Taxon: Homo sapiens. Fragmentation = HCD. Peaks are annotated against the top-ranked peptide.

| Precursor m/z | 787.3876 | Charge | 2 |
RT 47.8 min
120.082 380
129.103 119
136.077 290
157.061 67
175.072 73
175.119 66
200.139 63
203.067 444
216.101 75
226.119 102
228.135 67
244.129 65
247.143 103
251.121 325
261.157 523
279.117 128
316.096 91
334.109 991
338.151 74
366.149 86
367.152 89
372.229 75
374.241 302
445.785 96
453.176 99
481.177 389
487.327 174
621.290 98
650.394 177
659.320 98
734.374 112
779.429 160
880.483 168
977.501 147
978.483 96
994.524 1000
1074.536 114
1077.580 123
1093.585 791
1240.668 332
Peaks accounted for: 120.082: immonium F; 129.103: y1-H2O; 136.077: immonium Y; 175.072: a2; 200.139: int(IN-CO); 203.067: b2; 216.101: int(NT); 228.135: int(IN); 244.129: y2-NH3; 247.143: int(FV); 251.121: int(MF-CO); 261.157: y2; 279.117: int(MF); 316.096: b3-H2O; 334.109: b3; 374.241: y3; 481.177: b4; 487.327: y4; 650.394: y5; 779.429: y6; 880.483: y7; 977.501: y8-NH3; 994.524: y8; 1093.585: y9; 1240.668: y10
Sequence: SDMFVNTEYLINK (firm, 99%)
Chemical formula: C70H108N16O23S | Monoisotopic mass: 1572.7494 Da | Precursor error: +7.1 ppm | Matched intensity: 84% | Organism: Homo sapiens | Stretches of unproven order: S1-D2, N12-K13